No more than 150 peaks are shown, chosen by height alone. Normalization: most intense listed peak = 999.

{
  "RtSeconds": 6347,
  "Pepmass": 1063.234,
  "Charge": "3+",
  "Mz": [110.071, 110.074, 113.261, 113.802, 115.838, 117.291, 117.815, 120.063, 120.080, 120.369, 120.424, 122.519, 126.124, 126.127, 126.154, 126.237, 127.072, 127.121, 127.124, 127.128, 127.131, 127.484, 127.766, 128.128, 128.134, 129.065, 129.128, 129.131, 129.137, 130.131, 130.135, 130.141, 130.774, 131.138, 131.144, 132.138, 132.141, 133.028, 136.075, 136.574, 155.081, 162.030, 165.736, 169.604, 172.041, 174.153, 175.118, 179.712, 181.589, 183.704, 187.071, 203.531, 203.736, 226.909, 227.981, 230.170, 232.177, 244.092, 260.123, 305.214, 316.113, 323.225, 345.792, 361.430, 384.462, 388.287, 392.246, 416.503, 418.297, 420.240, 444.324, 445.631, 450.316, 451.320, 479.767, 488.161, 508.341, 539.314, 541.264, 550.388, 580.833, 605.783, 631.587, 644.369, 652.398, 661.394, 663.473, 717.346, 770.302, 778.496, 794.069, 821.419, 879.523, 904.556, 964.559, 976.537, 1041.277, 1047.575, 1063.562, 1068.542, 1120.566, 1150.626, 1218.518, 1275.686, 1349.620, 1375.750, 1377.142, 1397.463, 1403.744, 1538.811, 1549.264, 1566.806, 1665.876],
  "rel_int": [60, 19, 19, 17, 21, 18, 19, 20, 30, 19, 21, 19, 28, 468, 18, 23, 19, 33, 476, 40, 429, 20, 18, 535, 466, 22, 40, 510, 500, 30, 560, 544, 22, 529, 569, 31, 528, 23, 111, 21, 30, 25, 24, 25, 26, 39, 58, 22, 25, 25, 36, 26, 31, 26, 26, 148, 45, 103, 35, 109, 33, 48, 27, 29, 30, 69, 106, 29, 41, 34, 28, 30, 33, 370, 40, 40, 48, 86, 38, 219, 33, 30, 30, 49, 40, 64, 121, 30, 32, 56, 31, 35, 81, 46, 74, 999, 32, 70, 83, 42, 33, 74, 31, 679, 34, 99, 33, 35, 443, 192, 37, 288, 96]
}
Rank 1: [TMTpro]-RAEISN[Deamidated]AIDQYVTGTIGEGEDLVK[TMTpro] (prob. 98%)
PTMs: a TMTpro tag on the N-terminus, deamidation on N6 and a TMTpro tag on K24
Molecular formula: C126[13C]14H229N31[15N]4O48
Theoretical neutral mass: 3186.6905 Da
Backbone bonds with an ion: 14 of 23
Protein: Bifunctional purine biosynthesis protein ATIC (Atic, Q9CWJ9)
Organism: Mus musculus
Neutral mass: 3186.680 Da
Matched peaks: 126.12 reporter ion, 126.13 reporter ion, 127.12 reporter ion, 127.12 reporter ion, 127.13 reporter ion, 127.13 reporter ion, 128.13 reporter ion, 128.13 reporter ion, 129.13 reporter ion, 129.13 reporter ion, 129.14 reporter ion, 130.13 reporter ion, 130.14 reporter ion, 130.14 reporter ion, 131.14 reporter ion, 131.14 reporter ion, 132.14 reporter ion, 132.14 reporter ion, 136.08 Imm-Y, 187.07 int(N[Deamidated]A), 244.09 int(DQ), 260.12 int(TGT), 305.21 whole tag, 316.11 int(EGE), 451.32 y(1), 479.77 b(6)-H2O++, 550.39 y(2), 580.83 b(8)++, 644.37 b(3)-NH3, 661.39 b(3), 663.47 y(3), 778.50 y(4), 964.56 y(6), 976.54 b(6), 1047.58 b(7), 1150.63 y(8), 1275.69 b(9), 1375.75 a(10), 1403.74 b(10), 1538.81 a(11), 1566.81 b(11), 1665.88 b(12)

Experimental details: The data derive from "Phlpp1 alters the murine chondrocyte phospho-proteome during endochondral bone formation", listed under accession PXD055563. The sample analysed here came from Mus musculus. Sample conditions: material: chondrocytes; extract: total protein (unenriched); fraction: 05. Digestion protease: trypsin. Run on Orbitrap Fusion Lumos.